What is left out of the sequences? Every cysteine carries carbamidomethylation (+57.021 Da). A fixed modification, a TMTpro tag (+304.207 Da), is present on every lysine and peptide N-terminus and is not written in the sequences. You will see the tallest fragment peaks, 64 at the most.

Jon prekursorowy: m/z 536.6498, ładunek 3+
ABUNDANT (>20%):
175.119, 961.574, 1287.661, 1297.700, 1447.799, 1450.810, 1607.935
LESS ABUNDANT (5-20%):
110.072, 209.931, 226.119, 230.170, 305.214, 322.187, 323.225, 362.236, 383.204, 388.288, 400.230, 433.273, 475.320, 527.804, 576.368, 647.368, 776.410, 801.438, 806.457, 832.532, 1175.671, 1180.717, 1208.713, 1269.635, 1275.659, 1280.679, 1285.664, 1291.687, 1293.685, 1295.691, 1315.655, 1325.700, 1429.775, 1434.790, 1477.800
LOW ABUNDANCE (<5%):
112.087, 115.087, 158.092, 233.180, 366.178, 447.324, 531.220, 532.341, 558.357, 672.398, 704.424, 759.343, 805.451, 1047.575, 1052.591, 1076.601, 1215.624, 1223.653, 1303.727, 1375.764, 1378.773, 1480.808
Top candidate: QVDEKPQR
ID confidence: 0.99
Monoisotopic mass: 1606.9288 Da | Share of listed intensity explained: 33% | From protein: Cytoskeleton-associated protein 5 isoform X1 (CKAP5, A0A9F5IZQ9)
What each peak is: 112.087 [Imm-R-NH3], 158.092 [y1-NH3], 175.119 [y1], 305.214 [whole tag], 383.204 [y3-NH3], 400.230 [y3], 433.273 [b1], 532.341 [b2], 647.368 [b3], 776.410 [b4], 832.532 [y4], 961.574 [y5], 1076.601 [y6], 1175.671 [y7], 1180.717 [a5], 1208.713 [b5], 1607.935 [prec]

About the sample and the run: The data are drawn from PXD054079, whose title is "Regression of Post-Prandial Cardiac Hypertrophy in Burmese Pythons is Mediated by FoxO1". Sample organism: Python bivittatus. Conditions of this sample: material: heart ventricle tissue; mixed: pooled feeding timepoints (TMT multiplex). Proteolysis: trypsin. Source instrument: Q Exactive HF-X. Charge deconvolution was applied to those fragments whose charge was readable.